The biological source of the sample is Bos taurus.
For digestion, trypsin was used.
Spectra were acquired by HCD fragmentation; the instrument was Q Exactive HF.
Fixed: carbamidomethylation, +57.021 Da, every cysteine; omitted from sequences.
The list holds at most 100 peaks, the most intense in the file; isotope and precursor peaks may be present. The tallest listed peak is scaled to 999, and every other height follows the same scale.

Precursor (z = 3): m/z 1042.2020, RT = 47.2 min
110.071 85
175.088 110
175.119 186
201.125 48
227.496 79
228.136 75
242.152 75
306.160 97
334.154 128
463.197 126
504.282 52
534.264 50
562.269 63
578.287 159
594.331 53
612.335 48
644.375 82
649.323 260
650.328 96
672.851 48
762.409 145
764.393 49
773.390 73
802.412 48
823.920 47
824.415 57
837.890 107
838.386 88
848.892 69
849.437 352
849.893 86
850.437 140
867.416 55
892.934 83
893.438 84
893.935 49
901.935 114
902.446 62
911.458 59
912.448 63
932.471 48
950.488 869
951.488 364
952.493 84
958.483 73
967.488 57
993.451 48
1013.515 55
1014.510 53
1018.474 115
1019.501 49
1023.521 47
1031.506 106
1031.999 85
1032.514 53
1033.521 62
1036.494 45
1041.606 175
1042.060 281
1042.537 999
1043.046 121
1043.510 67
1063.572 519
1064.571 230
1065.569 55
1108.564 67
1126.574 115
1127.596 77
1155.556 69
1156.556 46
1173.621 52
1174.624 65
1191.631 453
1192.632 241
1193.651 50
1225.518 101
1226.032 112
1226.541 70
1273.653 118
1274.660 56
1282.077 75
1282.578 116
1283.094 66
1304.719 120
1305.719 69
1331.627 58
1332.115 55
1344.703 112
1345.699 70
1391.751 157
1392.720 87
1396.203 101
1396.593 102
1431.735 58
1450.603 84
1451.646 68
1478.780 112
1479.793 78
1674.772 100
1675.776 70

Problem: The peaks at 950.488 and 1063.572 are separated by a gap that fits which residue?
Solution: The difference is 113.084, which corresponds to leucine or isoleucine (L/I), residue mass 113.084.

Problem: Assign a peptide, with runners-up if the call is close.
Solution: LDKFAAEHTIFASNTSSLQITSLANSTTR (prob. 99%)

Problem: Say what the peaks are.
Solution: 110.071 immonium H, 175.119 y1, 201.125 a2, 242.152 int. LQ, 504.282 b4, 578.287 y5, 649.323 y6, 650.328 y6 iso1, 672.851 b12 2+, 762.409 y7, 764.393 b14-H2O 2+, 773.390 b14 2+, 823.920 b15 2+, 824.415 b15 2+ iso1, 849.437 y8, 850.437 y8 iso1, 867.416 b16 2+, 901.935 b17-H2O 2+, 912.448 b8, 932.471 y9-H2O, 950.488 y9, 951.488 y9 iso1, 952.493 y9 iso2, 958.483 b18-H2O 2+, 967.488 b18 2+, 1013.515 b9, 1014.510 b9 iso1, 1031.506 b19 2+, 1031.999 b19 2+ iso1, 1063.572 y10, 1064.571 y10 iso1, 1065.569 y10 iso2, 1108.564 b10-H2O, 1126.574 b10, 1173.621 y11-H2O, 1174.624 y11-NH3, 1191.631 y11, 1192.632 y11 iso1, 1273.653 b11, 1274.660 b11 iso1, 1304.719 y12, 1305.719 y12 iso1, 1344.703 b12, 1345.699 b12 iso1, 1391.751 y13, 1431.735 b13, 1478.780 y14, 1479.793 y14 iso1

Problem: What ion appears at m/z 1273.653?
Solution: m/z 1273.653 is assigned as b11, that is, the first 11 residues (LDKFAAEHTIF), charge 1+.

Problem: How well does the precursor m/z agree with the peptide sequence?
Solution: Calc. m/z 1042.2018, error +0.2 ppm.